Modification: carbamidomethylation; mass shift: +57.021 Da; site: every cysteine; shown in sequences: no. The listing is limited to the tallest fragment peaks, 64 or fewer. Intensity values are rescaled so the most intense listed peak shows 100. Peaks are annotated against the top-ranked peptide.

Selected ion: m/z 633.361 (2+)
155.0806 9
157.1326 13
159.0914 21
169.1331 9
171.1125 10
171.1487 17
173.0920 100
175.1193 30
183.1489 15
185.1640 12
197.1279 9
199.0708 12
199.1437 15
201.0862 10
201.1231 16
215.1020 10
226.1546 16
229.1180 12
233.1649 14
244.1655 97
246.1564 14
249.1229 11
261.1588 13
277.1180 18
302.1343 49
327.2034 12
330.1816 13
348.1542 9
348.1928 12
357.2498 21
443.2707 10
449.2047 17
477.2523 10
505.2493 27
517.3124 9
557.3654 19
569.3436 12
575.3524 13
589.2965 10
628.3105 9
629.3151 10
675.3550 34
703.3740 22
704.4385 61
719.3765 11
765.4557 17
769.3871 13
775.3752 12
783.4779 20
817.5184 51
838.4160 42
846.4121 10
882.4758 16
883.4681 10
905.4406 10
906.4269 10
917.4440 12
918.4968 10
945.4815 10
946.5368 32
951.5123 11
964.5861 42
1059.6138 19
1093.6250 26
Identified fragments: y2 = 244.1655, y3 = 357.2498, y5 = 557.3654, y6 = 704.4385, y7 = 817.5184, y8 = 964.5861, y9 = 1093.6250, b2 = 173.0920, b3 = 302.1343, b4 = 449.2047, y2-H2O = 226.1546, b2-H2O = 155.0806, internal-IFS-H2O = 330.1816, internal-AEF = 348.1542, internal-IFS = 348.1928
Top hit: TAEFIFSILPK - very strong
PTMs: none; Calculated mass: 1264.7067 Da; From protein: Alcohol dehydrogenase (adh2, O67285); Position in protein: 203-213; Organism: Aquifex aeolicus; Observed mass: 1264.707 Da

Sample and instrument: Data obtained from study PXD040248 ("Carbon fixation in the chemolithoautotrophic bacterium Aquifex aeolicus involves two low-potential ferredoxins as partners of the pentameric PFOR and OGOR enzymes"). organism=Aquifex aeolicus. Recorded for this sample: strain: VF5; material: cells; medium: SME mineral medium with thiosulfate under H2/CO2; time: late exponential phase; extract: total protein extract (5% SDS), S-Trap digestion. The enzyme used for digestion was trypsin. Mass spectrometer Q Exactive, fragmentation HCD.